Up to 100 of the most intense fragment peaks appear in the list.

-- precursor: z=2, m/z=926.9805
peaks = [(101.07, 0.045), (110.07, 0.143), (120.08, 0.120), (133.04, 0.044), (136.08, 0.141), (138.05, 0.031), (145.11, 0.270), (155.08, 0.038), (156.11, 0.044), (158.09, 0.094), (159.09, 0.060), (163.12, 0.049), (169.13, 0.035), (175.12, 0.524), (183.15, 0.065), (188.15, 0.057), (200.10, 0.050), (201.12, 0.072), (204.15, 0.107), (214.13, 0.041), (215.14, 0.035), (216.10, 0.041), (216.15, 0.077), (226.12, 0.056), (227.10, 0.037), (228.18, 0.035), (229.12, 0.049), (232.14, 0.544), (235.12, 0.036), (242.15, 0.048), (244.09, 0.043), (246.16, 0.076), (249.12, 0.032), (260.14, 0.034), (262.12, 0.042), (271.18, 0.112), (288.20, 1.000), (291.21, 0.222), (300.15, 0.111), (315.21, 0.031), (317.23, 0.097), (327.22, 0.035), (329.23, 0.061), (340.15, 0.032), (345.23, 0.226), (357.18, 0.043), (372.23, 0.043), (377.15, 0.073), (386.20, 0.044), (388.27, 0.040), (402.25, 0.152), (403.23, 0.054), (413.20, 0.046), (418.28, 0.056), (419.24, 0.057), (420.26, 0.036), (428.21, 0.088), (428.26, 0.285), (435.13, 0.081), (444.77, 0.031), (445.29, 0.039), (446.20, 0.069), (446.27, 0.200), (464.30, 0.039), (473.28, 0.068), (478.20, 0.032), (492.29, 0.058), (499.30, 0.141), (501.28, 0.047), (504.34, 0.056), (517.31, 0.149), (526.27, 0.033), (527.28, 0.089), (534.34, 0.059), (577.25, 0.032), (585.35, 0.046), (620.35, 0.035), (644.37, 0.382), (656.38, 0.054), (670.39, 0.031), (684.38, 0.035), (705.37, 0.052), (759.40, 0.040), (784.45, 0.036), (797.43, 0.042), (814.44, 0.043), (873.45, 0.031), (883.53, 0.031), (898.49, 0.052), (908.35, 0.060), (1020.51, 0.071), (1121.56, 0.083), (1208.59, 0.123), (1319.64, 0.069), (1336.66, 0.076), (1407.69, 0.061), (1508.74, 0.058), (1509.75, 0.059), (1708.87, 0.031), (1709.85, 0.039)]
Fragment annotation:
y1 +R 175.12
y2 +L 288.20
y3 +D 403.23
y5 +LQ 644.37
y6 +D 759.40
y7 +N 873.45
y8 +F 1020.51
y9 +T 1121.56
y10 +S 1208.59
y11 +Q 1336.66
y12 +A 1407.69
y13 +T 1508.74
b1 +(+144.10)-S 232.14
b2 +I 345.23
b3 +T 446.27
b4 +A 517.31
y1-NH3 158.09
y2-NH3 271.18
y3-NH3 386.20
y7-H2O++ 428.21
y11-NH3 1319.64
b2-H2O 327.22
b3-H2O 428.26
b4-H2O 499.30
a1 204.15
a2 317.23
a3 418.28
AQ internal 200.10
DL-CO internal 201.12
IT internal 215.14
QS internal 216.10
DL internal 229.12
LQ internal 242.15
QD internal 244.09
TF internal 249.12
FN internal 262.12
DLQ internal 357.18
FND internal 377.15
TFND internal 478.20
imm(Q) 101.07
imm(F) 120.08
tag ion 145.11
y13 13C 1509.75
Matches:
1. (+144.10)-SITAQSTFNDLQDLR | near certain, 99%
Chemical formula: C76[13C]3H129N22[15N]O28 | Monoisotopic mass: 1851.9448 Da | Error: +0.9 ppm | Intensity explained: 64% | Bond coverage: 13 of 14 | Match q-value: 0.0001 | Neutral mass: 1851.946 Da | Order not fixed by the main ion series: L11-Q12

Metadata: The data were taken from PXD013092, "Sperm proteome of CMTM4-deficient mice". The sample was sourced from Mus musculus. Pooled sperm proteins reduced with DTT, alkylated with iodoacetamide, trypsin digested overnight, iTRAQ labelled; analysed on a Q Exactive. Conditions of this sample: material: sperm; itraq mix: Cmtm4 knockout and wild type. The digestion used trypsin. The instrument in this experiment was Q Exactive.